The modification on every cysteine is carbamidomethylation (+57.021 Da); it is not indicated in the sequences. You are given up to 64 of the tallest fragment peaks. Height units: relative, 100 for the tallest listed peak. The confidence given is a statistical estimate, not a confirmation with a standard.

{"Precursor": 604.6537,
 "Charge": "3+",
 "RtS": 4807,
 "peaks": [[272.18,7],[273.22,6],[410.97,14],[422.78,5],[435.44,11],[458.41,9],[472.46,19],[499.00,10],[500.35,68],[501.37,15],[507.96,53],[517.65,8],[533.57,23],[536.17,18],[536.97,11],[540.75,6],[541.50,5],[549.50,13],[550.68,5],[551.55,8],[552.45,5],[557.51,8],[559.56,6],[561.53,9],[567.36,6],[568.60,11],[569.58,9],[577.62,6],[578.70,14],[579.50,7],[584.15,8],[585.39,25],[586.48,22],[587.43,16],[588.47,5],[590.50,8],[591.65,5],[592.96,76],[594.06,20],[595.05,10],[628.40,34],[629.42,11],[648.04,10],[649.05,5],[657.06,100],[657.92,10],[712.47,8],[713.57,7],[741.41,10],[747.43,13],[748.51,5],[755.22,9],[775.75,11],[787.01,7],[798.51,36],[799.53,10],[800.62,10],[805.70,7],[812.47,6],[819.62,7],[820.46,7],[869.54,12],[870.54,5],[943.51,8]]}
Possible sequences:
1. FREQDAPVAGLQPVER (0.99)
Modifications: none
Formula: C79H126N24O25
Precursor error: +3.7 ppm
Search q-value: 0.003
Protein: Latent-transforming growth factor beta-binding protein 2 (LTBP2, Q14767)
Position in protein: 72-87
Organism: Homo sapiens
Neutral mass: 1810.939 Da
Ions assigned: 657.06 (b12(2+)) | 592.96 (b11(2+)) | 500.35 (y4) | 507.96 (b9(2+)) | 798.51 (y7) | 628.40 (y5) | 533.57 (y10(2+)) | 472.46 (b8(2+)) | 536.17 (b10(2+)) | 501.37 (y4 iso1) | 747.43 (b6) | 869.54 (y8) | 629.42 (y5 iso1) | 435.44 (y8(2+)) | 741.41 (y6) | 499.00 (b9-H2O(2+)) | 799.53 (y7 iso1) | 648.04 (b12-H2O(2+)) | 755.22 (y14(2+) or b14(2+)) | 943.51 (b8) | 819.62 (b15(2+)) | 422.78 (b7(2+)) | 748.51 (b6 iso1) | 870.54 (y8 iso1)

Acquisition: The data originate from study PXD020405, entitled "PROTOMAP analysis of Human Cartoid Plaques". Species: Homo sapiens. Recorded for this sample: material: carotid atherosclerotic plaque tissue; clinical group: carotid atherosclerosis; method: SDS-PAGE in-gel tryptic digest, label-free LC-MS/MS; fraction: gel band 1. Enzyme used for proteolysis: trypsin. Fragmentation method: CID. Fragment tolerance: 0.5 m/z.